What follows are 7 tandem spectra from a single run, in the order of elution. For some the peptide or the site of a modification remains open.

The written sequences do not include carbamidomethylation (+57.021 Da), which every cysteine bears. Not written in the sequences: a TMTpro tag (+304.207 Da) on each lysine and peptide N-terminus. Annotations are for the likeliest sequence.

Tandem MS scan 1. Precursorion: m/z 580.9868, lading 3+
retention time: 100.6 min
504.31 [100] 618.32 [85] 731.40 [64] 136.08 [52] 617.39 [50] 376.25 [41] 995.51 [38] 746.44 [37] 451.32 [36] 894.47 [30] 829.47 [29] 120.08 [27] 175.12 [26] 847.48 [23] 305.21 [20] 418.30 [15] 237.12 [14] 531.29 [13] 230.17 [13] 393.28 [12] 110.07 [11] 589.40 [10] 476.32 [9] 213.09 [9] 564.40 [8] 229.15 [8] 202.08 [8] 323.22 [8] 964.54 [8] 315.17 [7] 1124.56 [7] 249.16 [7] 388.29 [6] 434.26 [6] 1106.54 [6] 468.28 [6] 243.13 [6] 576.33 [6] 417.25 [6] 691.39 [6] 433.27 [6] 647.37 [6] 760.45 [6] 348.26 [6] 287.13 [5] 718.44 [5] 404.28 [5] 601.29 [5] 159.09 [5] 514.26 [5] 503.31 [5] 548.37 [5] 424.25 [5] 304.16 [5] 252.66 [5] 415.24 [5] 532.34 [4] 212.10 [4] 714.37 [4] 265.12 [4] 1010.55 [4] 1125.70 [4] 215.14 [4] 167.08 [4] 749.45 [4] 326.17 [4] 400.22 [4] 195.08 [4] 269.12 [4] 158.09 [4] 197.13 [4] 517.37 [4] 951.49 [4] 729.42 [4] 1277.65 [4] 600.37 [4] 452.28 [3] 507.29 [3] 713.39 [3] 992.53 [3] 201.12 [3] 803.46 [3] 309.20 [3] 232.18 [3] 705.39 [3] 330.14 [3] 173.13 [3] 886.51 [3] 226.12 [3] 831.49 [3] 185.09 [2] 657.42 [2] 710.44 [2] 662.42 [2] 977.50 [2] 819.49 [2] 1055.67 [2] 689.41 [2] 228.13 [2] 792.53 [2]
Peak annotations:
* 136.08 = Imm-Y
* 158.09 = y(1)-NH3+
* 173.13 = int IS-CO
* 175.12 = y(1)+
* 201.12 = int IS
* 202.08 = int SN
* 215.14 = int LE-CO
* 228.13 = int NL
* 237.12 = int TY-CO
* 243.13 = int LE
* 265.12 = int TY
* 287.13 = y(2)-NH3+
* 304.16 = y(2)+
* 305.21 = intact tag
* 315.17 = int ISN
* 348.26 = a(1)+
* 376.25 = b(1)+
* 400.22 = y(3)-NH3+
* 417.25 = y(3)+
* 476.32 = a(2)+
* 504.31 = b(2)+
* 514.26 = y(4)-NH3+
* 531.29 = y(4)+
* 589.40 = a(3)+
* 600.37 = b(3)-NH3+
* 601.29 = y(5)-NH3+
* 617.39 = b(3)+
* 618.32 = y(5)+
* 713.39 = y(6)-H2O+
* 714.37 = y(6)-NH3+
* 718.44 = a(4)+
* 731.40 = y(6)+
* 746.44 = b(4)+
* 819.49 = a(5)+
* 829.47 = b(5)-H2O+
* 847.48 = b(5)+
* 894.47 = y(7)+
* 977.50 = y(8)-H2O+
* 992.53 = b(6)-H2O+
* 995.51 = y(8)+
* 1010.55 = b(6)+
* 1106.54 = y(9)-H2O+
* 1124.56 = y(9)+
Leading candidate: AQLETYISNLER
Est. probability: 0.99
Modifications: only the fixed ones
Molecular formula: C70[13C]7H126N18[15N]2O25
Precursor mass error: +0.4 ppm
Residues whose order the peaks leave open: none

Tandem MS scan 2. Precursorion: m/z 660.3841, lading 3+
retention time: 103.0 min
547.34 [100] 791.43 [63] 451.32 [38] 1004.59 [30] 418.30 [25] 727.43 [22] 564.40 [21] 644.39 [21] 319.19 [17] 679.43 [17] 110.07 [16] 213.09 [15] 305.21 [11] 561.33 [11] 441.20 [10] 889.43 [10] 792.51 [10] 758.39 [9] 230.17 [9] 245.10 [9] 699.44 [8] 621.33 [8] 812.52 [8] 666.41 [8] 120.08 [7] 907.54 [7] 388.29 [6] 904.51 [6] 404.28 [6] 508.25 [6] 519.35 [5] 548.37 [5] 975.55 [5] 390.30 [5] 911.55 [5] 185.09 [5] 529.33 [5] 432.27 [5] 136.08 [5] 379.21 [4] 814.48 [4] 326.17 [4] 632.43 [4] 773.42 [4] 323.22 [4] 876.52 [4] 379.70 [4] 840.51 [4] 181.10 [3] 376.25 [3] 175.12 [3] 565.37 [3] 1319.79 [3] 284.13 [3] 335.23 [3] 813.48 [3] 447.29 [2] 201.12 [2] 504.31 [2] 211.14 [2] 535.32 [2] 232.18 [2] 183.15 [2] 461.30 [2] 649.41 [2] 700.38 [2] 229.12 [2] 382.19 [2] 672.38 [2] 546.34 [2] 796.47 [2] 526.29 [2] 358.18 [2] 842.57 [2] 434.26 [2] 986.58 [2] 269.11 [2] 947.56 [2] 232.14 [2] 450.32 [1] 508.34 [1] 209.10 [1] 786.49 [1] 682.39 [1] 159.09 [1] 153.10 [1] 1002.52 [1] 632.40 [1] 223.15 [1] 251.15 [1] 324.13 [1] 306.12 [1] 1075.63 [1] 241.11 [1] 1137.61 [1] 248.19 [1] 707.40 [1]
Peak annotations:
* 185.09 = int PD-CO
* 201.12 = int DL-CO
* 213.09 = int PD
* 229.12 = int DL
* 245.10 = int PM(+15.99)
* 284.13 = int APD
* 305.21 = intact tag
* 326.17 = int PDL
* 358.18 = int PM(+15.99)I
* 390.30 = a(1)+
* 418.30 = b(1)+
* 441.20 = int PDLD
* 451.32 = y(1)+
* 519.35 = a(2)+
* 529.33 = b(2)-H2O+
* 547.34 = b(2)+
* 564.40 = y(2)+
* 644.39 = b(3)+
* 679.43 = y(3)+
* 727.43 = b(4)-CH4SO+
* 773.42 = b(4)-H2O+
* 791.43 = b(4)+
* 792.51 = y(4)+
* 840.51 = b(5)-CH4SO+
* 876.52 = a(5)+
* 904.51 = b(5)+
* 907.54 = y(5)+
* 911.55 = b(6)-CH4SO+
* 947.56 = a(6)+
* 975.55 = b(6)+
* 986.58 = y(6)-H2O+
* 1004.59 = y(6)+
* 1075.63 = y(7)+
Leading candidate: LEPM(+15.99)IAPDLDLK
Est. probability: 0.99
Modifications: oxidation on M4
Molecular formula: C77[13C]14H153N15[15N]4O26S
Precursor mass error: -0.1 ppm
Residues whose order the peaks leave open: none

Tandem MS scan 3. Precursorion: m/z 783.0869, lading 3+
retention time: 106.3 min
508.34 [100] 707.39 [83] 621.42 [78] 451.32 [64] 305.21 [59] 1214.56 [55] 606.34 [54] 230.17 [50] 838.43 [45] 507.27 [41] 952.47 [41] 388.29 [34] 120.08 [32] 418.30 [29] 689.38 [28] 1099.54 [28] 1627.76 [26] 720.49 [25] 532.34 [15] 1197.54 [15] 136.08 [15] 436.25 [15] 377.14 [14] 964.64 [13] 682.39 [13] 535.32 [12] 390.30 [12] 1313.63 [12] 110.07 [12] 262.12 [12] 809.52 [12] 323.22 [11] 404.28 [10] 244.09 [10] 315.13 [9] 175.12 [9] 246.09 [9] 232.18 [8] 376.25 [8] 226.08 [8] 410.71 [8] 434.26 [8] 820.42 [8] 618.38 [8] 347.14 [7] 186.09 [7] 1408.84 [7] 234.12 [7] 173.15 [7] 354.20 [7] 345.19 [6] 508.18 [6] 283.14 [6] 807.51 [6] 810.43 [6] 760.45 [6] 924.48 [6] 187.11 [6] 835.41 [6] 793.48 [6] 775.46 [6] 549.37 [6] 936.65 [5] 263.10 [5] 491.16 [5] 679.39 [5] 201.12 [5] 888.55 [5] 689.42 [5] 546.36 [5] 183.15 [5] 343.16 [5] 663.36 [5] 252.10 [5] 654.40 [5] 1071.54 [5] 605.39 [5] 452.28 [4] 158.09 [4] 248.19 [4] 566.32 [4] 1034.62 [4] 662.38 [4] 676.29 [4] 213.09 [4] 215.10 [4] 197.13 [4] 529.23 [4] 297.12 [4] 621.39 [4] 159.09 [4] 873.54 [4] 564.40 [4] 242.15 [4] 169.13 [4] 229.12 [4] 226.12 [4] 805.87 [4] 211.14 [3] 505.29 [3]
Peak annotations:
* 120.08 = Imm-F
* 158.09 = int NA-CO
* 186.09 = int NA
* 187.11 = int DV-CO
* 201.12 = int VT
* 215.10 = int DV
* 226.08 = int EN-H2O
* 229.12 = int VE
* 234.12 = int NF-CO
* 244.09 = int EN
* 246.09 = int MN
* 262.12 = int NF
* 263.10 = int FD
* 297.12 = int ENA-H2O
* 305.21 = intact tag
* 315.13 = int ENA
* 343.16 = int VEN
* 347.14 = int TMN
* 377.14 = int NFD
* 451.32 = y(1)+
* 507.27 = b(2)+
* 508.18 = int MNFD
* 508.34 = y(2)+
* 606.34 = b(3)+
* 621.42 = y(3)+
* 679.39 = a(4)+
* 689.38 = b(4)-H2O+
* 707.39 = b(4)+
* 720.49 = y(4)+
* 810.43 = a(5)+
* 820.42 = b(5)-H2O+
* 838.43 = b(5)+
* 888.55 = y(6)-NH3+
* 924.48 = a(6)+
* 952.47 = b(6)+
* 1034.62 = y(7)+
* 1071.54 = a(7)+
* 1099.54 = b(7)+
* 1197.54 = b(8)-NH3+
* 1214.56 = b(8)+
* 1313.63 = b(9)+
* 1627.76 = b(12)+
Leading candidate: SDVTMNFDVENAVLGK
Est. probability: 0.99
Modifications: only the fixed ones
Molecular formula: C90[13C]14H169N21[15N]4O33S
Precursor mass error: +0.1 ppm
Residues whose order the peaks leave open: S1-D2, E10-A12

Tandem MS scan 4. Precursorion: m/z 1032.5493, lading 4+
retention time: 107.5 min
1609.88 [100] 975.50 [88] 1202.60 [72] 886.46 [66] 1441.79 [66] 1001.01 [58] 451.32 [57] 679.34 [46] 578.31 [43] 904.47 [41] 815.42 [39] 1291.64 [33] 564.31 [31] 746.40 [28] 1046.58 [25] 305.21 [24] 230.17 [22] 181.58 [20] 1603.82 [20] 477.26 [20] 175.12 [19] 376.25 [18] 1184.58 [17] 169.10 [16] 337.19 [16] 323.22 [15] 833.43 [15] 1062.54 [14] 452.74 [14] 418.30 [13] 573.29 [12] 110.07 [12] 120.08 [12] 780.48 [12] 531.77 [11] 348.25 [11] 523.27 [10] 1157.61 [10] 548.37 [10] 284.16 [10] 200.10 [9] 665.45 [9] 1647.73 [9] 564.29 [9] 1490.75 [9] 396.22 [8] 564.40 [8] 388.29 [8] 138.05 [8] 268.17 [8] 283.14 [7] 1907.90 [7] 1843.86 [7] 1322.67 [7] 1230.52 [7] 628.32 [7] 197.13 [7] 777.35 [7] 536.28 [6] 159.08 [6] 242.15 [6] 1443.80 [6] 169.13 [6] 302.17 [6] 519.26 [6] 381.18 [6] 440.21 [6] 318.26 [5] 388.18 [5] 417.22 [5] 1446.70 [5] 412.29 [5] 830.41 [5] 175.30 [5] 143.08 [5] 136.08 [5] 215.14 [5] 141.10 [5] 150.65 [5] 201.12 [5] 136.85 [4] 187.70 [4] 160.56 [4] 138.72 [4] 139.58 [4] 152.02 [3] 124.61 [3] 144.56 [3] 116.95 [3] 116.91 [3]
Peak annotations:
* 110.07 = Imm-H
* 141.10 = int PA-CO
* 143.08 = int AA
* 159.08 = int AS
* 169.10 = int PA
* 169.13 = int VP-CO
* 197.13 = int VP
* 200.10 = int AQ
* 201.12 = int IS
* 215.14 = int TL
* 242.15 = int QI
* 268.17 = int VPA
* 284.16 = int SVP
* 302.17 = int TLS
* 305.21 = intact tag
* 337.19 = int PAPA
* 396.22 = int PAVQ
* 451.32 = y(1)+
* 477.26 = b(2)+
* 564.31 = int PAPAVQ
* 564.40 = y(2)+
* 578.31 = b(3)+
* 665.45 = y(3)+
* 746.40 = b(5)+
* 780.48 = y(4)+
* 815.42 = b(6)-H2O+
* 833.43 = b(6)+
* 886.46 = b(7)-H2O+
* 904.47 = b(7)+
* 975.50 = b(8)+
* 1046.58 = y(6)+
* 1062.54 = b(9)+
* 1157.61 = y(7)-NH3+
* 1202.60 = b(11)-H2O+
* 1291.64 = b(12)+
* 1441.79 = y(10)+
* 1490.75 = b(14)+
* 1603.82 = b(15)+
* 1609.88 = y(12)+
Leading candidate: GDTPASAASTGAAQIISAAGDTLSVPAPAVQHEDTIK
Est. probability: 0.90
Modifications: only the fixed ones
Molecular formula: C165[13C]14H294N44[15N]4O62
Precursor mass error: +0.0 ppm
Residues whose order the peaks leave open: G1-D2, P4-A5, T10-A12, A13-Q14, I16-V25, P26-A27, P28-Q31, H32-E33

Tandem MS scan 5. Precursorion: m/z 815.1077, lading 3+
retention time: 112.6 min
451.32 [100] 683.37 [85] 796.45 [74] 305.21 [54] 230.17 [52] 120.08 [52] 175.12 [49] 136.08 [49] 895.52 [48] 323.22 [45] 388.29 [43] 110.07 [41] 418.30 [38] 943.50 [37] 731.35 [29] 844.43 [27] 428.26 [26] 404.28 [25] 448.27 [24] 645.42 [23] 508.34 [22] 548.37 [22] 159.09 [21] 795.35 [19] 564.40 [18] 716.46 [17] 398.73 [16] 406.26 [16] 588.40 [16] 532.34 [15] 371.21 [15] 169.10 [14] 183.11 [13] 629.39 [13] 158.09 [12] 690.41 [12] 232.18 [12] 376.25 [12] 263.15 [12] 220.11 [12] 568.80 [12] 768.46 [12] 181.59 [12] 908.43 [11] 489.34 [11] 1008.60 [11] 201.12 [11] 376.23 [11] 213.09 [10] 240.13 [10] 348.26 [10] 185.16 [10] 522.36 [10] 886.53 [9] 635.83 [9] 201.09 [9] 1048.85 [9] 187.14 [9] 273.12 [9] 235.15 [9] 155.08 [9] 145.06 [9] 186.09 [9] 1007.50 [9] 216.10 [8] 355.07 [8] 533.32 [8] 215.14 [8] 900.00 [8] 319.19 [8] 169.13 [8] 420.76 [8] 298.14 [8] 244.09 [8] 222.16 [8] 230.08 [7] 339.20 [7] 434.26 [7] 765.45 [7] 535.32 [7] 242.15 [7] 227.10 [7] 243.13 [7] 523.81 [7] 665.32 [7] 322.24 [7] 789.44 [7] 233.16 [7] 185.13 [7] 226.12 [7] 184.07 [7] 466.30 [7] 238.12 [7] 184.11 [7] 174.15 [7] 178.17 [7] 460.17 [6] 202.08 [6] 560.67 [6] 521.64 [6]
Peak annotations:
* 136.08 = Imm-Y
* 158.09 = y(1)-NH3+
* 175.12 = y(1)+
* 184.07 = int GSG-H2O
* 202.08 = int GSG
* 238.12 = y(4)-NH3++
* 273.12 = int SGQ
* 305.21 = intact tag
* 406.26 = b(1)+
* 428.26 = y(4)-CH4SO+
* 683.37 = b(3)+
* 731.35 = y(7)-CH4SO+
* 768.46 = a(4)+
* 795.35 = y(7)+
* 796.45 = b(4)+
* 844.43 = y(8)-CH4SO+
* 895.52 = b(5)+
* 908.43 = y(8)+
* 943.50 = y(9)-CH4SO+
* 1007.50 = y(9)+
* 1008.60 = b(6)+
Leading candidate: TYNIVLGSGQVVLGMDM(+15.99)GLR
Est. probability: 0.45
Alternative assignments: TYNIVLGSGQVVLGM(+15.99)DMGLR - 0.45
Localization is not certain.

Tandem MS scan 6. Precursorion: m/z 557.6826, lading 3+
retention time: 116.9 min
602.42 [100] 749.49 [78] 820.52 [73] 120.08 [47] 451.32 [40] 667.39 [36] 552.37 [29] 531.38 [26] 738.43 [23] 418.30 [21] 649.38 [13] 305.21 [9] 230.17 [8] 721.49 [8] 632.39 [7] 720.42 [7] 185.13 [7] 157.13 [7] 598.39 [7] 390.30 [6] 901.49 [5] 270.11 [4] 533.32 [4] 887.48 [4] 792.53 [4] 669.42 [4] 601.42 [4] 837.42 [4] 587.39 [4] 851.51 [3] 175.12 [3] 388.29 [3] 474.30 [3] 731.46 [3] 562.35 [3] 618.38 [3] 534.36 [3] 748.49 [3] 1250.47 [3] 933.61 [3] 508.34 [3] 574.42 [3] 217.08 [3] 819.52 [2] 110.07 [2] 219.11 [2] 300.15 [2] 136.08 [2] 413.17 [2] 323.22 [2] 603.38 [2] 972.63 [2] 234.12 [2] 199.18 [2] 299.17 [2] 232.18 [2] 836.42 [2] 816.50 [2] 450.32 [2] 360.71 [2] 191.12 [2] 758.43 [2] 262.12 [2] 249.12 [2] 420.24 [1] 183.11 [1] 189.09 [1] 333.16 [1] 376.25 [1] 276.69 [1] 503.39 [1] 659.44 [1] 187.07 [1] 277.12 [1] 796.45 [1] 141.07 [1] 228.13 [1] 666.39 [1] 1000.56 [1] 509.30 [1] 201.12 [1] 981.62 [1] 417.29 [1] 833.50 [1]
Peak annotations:
* 120.08 = Imm-F
* 157.13 = int LA-CO
* 185.13 = int LA
* 187.07 = int AD
* 189.09 = int DT-CO
* 191.12 = int AF-CO
* 217.08 = int DT
* 219.11 = int AF
* 276.69 = y(2)++
* 300.15 = int LAD
* 305.21 = intact tag
* 360.71 = y(4)-H2O++
* 390.30 = a(1)+
* 418.30 = b(1)+
* 451.32 = y(1)+
* 503.39 = a(2)+
* 531.38 = b(2)+
* 534.36 = y(2)-H2O+
* 552.37 = y(2)+
* 574.42 = a(3)+
* 602.42 = b(3)+
* 649.38 = y(3)-H2O+
* 667.39 = y(3)+
* 720.42 = y(4)-H2O+
* 721.49 = a(4)+
* 738.43 = y(4)+
* 749.49 = b(4)+
* 792.53 = a(5)+
* 820.52 = b(5)+
* 833.50 = y(5)-H2O+
* 851.51 = y(5)+
* 933.61 = b(6)+
Leading candidate: LLAFALADTK
Est. probability: 0.99
Modifications: only the fixed ones
Molecular formula: C66[13C]14H133N13[15N]4O20
Precursor mass error: -0.2 ppm
Residues whose order the peaks leave open: none

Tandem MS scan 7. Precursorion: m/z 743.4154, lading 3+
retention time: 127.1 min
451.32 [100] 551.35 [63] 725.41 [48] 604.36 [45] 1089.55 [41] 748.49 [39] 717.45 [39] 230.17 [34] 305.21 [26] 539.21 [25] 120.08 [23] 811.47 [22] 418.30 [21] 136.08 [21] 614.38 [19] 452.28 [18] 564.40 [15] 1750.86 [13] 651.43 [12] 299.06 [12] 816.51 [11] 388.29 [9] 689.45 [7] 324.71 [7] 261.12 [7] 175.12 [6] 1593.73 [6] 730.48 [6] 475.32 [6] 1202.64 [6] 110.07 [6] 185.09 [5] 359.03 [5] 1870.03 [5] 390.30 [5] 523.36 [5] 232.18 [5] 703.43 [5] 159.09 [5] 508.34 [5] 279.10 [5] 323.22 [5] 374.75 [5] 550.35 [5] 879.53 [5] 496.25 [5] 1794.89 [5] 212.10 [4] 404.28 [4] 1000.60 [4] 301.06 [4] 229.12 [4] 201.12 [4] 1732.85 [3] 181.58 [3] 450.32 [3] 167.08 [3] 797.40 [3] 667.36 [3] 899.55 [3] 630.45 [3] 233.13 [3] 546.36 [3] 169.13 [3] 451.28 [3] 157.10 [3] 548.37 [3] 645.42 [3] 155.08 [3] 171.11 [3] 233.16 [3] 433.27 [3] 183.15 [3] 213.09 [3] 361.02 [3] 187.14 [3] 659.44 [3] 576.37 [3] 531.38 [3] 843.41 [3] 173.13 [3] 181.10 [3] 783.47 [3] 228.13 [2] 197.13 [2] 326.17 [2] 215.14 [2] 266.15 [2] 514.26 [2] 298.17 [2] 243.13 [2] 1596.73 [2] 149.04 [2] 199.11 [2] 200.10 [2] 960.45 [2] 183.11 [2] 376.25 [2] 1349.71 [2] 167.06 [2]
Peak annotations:
* 120.08 = Imm-F
* 136.08 = Imm-Y
* 157.10 = int PS-CO
* 167.08 = int PS-H2O
* 169.13 = int VP-CO
* 173.13 = int SL-CO
* 183.11 = int SL-H2O
* 185.09 = int PS
* 197.13 = int VP
* 201.12 = int SL
* 229.12 = int DL
* 233.13 = int PY-CO
* 261.12 = int PY
* 279.10 = int YD
* 305.21 = intact tag
* 374.75 = y(4)++
* 451.32 = y(1)+
* 452.28 = b(1)+
* 523.36 = a(2)+
* 539.21 = int PYYD
* 551.35 = b(2)+
* 564.40 = y(2)+
* 651.43 = y(3)+
* 730.48 = y(4)-H2O+
* 748.49 = y(4)+
* 783.47 = a(4)+
* 811.47 = b(4)+
* 879.53 = y(5)+
* 1089.55 = b(6)+
* 1202.64 = b(7)+
* 1349.71 = b(8)+
Leading candidate: FVPYYDLFMPSLK
Est. probability: 0.99
Modifications: only the fixed ones
Molecular formula: C97[13C]14H164N16[15N]4O25S
Precursor mass error: -0.2 ppm
Residues whose order the peaks leave open: P3-Y4, Y5-D6

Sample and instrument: The sample is from Mus musculus. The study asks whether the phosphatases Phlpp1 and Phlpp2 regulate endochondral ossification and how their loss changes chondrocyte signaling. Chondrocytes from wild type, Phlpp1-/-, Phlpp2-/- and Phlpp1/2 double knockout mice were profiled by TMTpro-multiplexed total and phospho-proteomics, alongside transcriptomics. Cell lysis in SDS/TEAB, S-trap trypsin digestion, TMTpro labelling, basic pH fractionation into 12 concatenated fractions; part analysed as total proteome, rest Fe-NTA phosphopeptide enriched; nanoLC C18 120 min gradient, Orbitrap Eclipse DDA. Sample details: material: chondrocytes; extract: total protein (unenriched); fraction: 02. Proteolysis was carried out with trypsin.